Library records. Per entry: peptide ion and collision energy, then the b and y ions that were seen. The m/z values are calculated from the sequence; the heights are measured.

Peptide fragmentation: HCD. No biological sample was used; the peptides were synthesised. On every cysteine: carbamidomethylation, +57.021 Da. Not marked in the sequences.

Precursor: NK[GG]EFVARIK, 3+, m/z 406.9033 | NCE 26
ion 147.113: 100 <y1+>
ion 243.619: 30 <b3++>
ion 244.171: 90 <y4++>
ion 260.197: 30 <y2+>
ion 293.705: 120 <y5++>
ion 357.188: 170 <b2+>
ion 367.240: 220 <y6++>
ion 416.298: 130 <y3+>
ion 431.761: 570 <y7++>
ion 480.257: 60 <b7++>
ion 486.231: 160 <b3+>
ion 487.335: 1000 <y4+>
ion 552.830: 1000 <y8++>
ion 586.404: 610 <y5+>
ion 633.299: 170 <b4+>
ion 733.472: 310 <y6+>
ion 862.515: 230 <y7+>

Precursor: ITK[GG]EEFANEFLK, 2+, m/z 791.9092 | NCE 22
ion 147.113: 110 <y1+>
ion 215.139: 70 <b2+>
ion 260.197: 70 <y2+>
ion 407.265: 80 <y3+>
ion 457.277: 190 <b3+>
ion 536.308: 50 <y4+>
ion 586.320: 150 <b4+>
ion 650.351: 130 <y5+>
ion 662.314: 30 <b10++>
ion 684.843: 1000 <y10++>
ion 715.362: 140 <b5+>
ion 718.856: 10 <b11++>
ion 721.388: 180 <y6+>
ion 735.367: 790 <y11++>
ion 862.430: 100 <b6+>
ion 868.456: 220 <y7+>
ion 933.468: 70 <b7+>
ion 997.499: 270 <y8+>
ion 1047.510: 20 <b8+>
ion 1126.542: 420 <y9+>
ion 1176.553: 60 <b9+>
ion 1323.622: 50 <b10+>
ion 1368.679: 90 <y10+>
ion 1436.706: 80 <b11+>

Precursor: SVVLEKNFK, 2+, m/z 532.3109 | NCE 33
ion 147.113: 190 <y1+>
ion 187.108: 1000 <b2+>
ion 286.176: 350 <b3+>
ion 294.181: 90 <y2+>
ion 389.727: 160 <y6++>
ion 399.260: 20 <b4+>
ion 408.224: 320 <y3+>
ion 439.261: 480 <y7++>
ion 488.795: 30 <y8++>
ion 528.303: 20 <b5+>
ion 536.319: 310 <y4+>
ion 665.362: 620 <y5+>
ion 770.441: 50 <b7+>
ion 778.446: 870 <y6+>
ion 877.514: 790 <y7+>
ion 917.509: 30 <b8+>

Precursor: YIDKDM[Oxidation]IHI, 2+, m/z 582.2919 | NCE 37
ion 269.161: 1000 <y2+>
ion 277.155: 190 <b2+>
ion 382.245: 80 <y3+>
ion 386.705: 130 <y6++>
ion 444.218: 140 <y7++>
ion 500.760: 70 <y8++>
ion 529.280: 110 <y4+>
ion 635.304: 120 <b5+>
ion 644.307: 200 <y5+>
ion 772.402: 130 <y6+>
ion 782.339: 120 <b6+>
ion 887.429: 430 <y7+>
ion 895.423: 90 <b7+>
ion 1000.513: 70 <y8+>

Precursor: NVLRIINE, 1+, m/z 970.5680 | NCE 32
ion 214.119: 1000 <b2+>
ion 262.103: 182 <y2+>
ion 327.203: 443 <b3+>
ion 483.304: 818 <b4+>
ion 596.388: 205 <b5+>
ion 644.373: 102 <y5+>
ion 709.472: 182 <b6+>
ion 757.457: 102 <y6+>
ion 823.515: 659 <b7+>

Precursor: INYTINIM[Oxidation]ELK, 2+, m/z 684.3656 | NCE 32
ion 147.113: 80 <y1+>
ion 228.134: 1000 <b2+>
ion 260.197: 90 <y2+>
ion 389.239: 70 <y3+>
ion 391.198: 120 <b3+>
ion 438.747: 10 <y7++>
ion 492.245: 80 <b4+>
ion 536.275: 260 <y4+>
ion 605.329: 30 <b5+>
ion 649.359: 140 <y5+>
ion 719.372: 20 <b6+>
ion 763.402: 500 <y6+>
ion 876.486: 490 <y7+>
ion 977.534: 570 <y8+>
ion 1140.597: 430 <y9+>
ion 1254.640: 130 <y10+>

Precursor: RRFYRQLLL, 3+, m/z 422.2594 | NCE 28
ion 132.102: 1000 <y1+>
ion 157.108: 258 <b2++>
ion 245.186: 290 <y2+>
ion 390.225: 355 <b5++>
ion 403.250: 65 <y6++>
ion 454.254: 97 <b6++>
ion 510.796: 258 <b7++>
ion 567.338: 323 <b8++>
ion 805.493: 129 <y6+>
ion 952.561: 129 <y7+>

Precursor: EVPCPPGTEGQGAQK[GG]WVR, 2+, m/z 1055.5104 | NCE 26
ion 175.119: 20 <y1+>
ion 229.118: 10 <b2+>
ion 460.267: 10 <y3+>
ion 486.202: 20 <b4+>
ion 812.913: 1000 <y14++>
ion 830.463: 10 <y5+>
ion 892.928: 30 <y15++>
ion 941.455: 980 <y16++>
ion 958.522: 20 <y7+>
ion 990.989: 10 <y17++>
ion 1143.602: 40 <y9+>
ion 1272.644: 20 <y10+>
ion 1373.692: 10 <y11+>
ion 1527.766: 40 <y13+>
ion 1624.819: 80 <y14+>

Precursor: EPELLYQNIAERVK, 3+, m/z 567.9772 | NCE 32
ion 147.113: 50 <y1+>
ion 227.103: 20 <b2+>
ion 246.181: 30 <y2+>
ion 301.685: 20 <y5++>
ion 358.227: 20 <y6++>
ion 402.282: 90 <y3+>
ion 415.248: 40 <y7++>
ion 479.277: 200 <y8++>
ion 531.325: 130 <y4+>
ion 560.809: 1000 <y9++>
ion 582.313: 30 <b5+>
ion 602.362: 650 <y5+>
ion 617.351: 780 <y10++>
ion 673.893: 270 <y11++>
ion 715.446: 160 <y6+>
ion 738.414: 230 <y12++>
ion 745.377: 20 <b6+>
ion 829.489: 420 <y7+>
ion 957.548: 150 <y8+>
ion 1120.611: 80 <y9+>
ion 1233.695: 20 <y10+>

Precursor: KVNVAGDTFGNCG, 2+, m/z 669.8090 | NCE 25
ion 236.070: 975 <y2+>
ion 342.214: 75 <b3+>
ion 350.113: 125 <y3+>
ion 407.134: 200 <y4+>
ion 441.282: 375 <b4+>
ion 512.319: 300 <b5+>
ion 552.278: 250 <b11++>
ion 554.203: 125 <y5+>
ion 632.293: 1000 <b12++>
ion 655.250: 100 <y6+>
ion 684.367: 275 <b7+>
ion 785.415: 225 <b8+>
ion 932.484: 500 <b9+>
ion 989.505: 200 <b10+>
ion 1103.548: 550 <b11+>
ion 1210.516: 100 <y12+>

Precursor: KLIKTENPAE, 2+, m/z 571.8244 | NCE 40
ion 148.060: 286 <y1+>
ion 219.098: 327 <y2+>
ion 242.186: 388 <b2+>
ion 316.150: 1000 <y3+>
ion 355.270: 551 <b3+>
ion 357.231: 41 <b6++>
ion 414.253: 82 <b7++>
ion 430.193: 102 <y4+>
ion 462.779: 327 <b8++>
ion 483.365: 163 <b4+>
ion 498.298: 82 <b9++>
ion 584.413: 41 <b5+>
ion 713.456: 163 <b6+>
ion 788.378: 122 <y7+>
ion 827.499: 775 <b7+>
ion 901.463: 143 <y8+>
ion 1014.547: 41 <y9+>

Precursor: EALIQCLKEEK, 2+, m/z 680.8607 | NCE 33
ion 147.113: 370 <y1+>
ion 201.087: 1000 <b2+>
ion 276.155: 190 <y2+>
ion 314.171: 750 <b3+>
ion 405.198: 180 <y3+>
ion 427.255: 100 <b4+>
ion 467.737: 80 <y7++>
ion 524.279: 200 <y8++>
ion 533.293: 260 <y4+>
ion 555.314: 20 <b5+>
ion 580.821: 190 <y9++>
ion 616.339: 100 <y10++>
ion 646.377: 170 <y5+>
ion 715.344: 50 <b6+>
ion 806.408: 520 <y6+>
ion 828.428: 20 <b7+>
ion 934.466: 540 <y7+>
ion 956.523: 20 <b8+>
ion 1047.550: 400 <y8+>
ion 1085.566: 60 <b9+>
ion 1160.634: 90 <y9+>
ion 1214.609: 60 <b10+>